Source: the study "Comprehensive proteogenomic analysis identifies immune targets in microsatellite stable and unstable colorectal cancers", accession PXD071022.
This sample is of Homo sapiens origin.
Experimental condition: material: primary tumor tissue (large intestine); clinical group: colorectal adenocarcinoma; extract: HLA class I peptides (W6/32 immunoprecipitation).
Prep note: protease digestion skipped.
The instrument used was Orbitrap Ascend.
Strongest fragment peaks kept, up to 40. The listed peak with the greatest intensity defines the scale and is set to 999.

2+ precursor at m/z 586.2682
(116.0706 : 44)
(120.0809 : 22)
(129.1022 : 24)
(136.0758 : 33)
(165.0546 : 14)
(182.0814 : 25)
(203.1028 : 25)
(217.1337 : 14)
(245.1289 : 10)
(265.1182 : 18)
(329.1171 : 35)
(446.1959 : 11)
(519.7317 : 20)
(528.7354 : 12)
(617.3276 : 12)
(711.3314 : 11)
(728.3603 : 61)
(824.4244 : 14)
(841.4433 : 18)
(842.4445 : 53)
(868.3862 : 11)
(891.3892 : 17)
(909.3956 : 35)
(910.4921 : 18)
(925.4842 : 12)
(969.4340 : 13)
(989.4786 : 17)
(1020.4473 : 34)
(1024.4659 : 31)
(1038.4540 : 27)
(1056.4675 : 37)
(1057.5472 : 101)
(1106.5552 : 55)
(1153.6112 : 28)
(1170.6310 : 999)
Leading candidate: FPIEDHETSP
Confidence: very high, 99%
Alternatives: none close
PTMs: none
Neutral mass: 1170.522 Da
Order not fixed by the main ion series: I3-E7
Annotated peaks:
| m/z | ion |
|---|---|
| 116.0706 | y1 |
| 203.1028 | y2 |
| 1024.4659 | y9 |
| 245.1289 | b2 |
| 868.3862 | b7 |
| 969.4340 | b8 |
| 1056.4675 | b9 |
| 528.7354 | b9++ |
| 909.3956 | y8-H2O |
| 1038.4540 | b9-H2O |
| 519.7317 | b9-H2O++ |
| 217.1337 | a2 |
| 120.0809 | immonium F |